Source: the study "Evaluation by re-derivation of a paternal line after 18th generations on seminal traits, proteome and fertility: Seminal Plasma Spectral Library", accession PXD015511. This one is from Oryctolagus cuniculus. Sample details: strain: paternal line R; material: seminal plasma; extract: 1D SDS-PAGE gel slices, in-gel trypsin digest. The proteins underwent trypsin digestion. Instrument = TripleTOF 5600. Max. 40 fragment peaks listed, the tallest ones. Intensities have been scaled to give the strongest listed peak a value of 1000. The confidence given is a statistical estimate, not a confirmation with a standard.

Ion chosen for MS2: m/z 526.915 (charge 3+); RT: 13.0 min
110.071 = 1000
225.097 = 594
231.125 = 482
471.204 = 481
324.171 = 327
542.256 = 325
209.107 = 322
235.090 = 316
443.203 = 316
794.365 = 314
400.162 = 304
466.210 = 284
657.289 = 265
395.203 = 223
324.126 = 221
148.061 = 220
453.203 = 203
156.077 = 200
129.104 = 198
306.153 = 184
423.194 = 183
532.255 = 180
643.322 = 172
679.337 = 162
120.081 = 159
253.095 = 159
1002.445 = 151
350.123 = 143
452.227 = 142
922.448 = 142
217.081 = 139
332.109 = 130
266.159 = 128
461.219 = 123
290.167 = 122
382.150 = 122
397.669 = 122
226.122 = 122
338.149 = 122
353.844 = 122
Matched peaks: -
Best hit: no peptide assigned
Precursor neutral mass: 1577.723 Da